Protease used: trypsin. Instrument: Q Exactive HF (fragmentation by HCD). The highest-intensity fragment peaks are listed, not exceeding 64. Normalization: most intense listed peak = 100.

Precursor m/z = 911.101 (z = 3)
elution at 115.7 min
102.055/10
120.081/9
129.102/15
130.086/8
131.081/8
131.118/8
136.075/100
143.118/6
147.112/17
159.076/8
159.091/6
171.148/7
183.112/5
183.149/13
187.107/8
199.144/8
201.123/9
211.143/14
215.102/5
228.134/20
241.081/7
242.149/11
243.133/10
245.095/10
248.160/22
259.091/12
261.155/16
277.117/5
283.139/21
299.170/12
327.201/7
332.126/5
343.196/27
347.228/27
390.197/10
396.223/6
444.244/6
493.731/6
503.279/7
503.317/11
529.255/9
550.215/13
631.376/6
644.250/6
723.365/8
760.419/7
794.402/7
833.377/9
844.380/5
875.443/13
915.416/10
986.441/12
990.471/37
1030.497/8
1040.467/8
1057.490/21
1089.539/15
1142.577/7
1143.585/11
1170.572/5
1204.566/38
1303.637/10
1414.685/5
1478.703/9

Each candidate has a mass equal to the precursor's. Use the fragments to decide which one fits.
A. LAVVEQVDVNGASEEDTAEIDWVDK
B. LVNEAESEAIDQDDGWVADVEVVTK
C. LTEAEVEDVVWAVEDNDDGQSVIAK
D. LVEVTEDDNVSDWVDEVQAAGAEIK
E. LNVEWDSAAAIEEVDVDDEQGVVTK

Answer E: LNVEWDSAAAIEEVDVDDEQGVVTK.

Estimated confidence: confident
Fragment matches: {"102.055": "E immonium", "129.102": "y1-H2O", "130.086": "y1-NH3", "147.112": "y1", "159.091": "W immonium", "228.134": "b2", "248.160": "y2", "327.201": "b3", "347.228": "y3", "503.317": "y5", "631.376": "y6", "760.419": "y7", "844.380": "b7", "875.443": "y8", "915.416": "b8", "990.471": "y9", "1040.467": "b10-NH3", "1057.490": "b10", "1089.539": "y10", "1142.577": "a11", "1170.572": "b11", "1204.566": "y11", "1303.637": "y12"}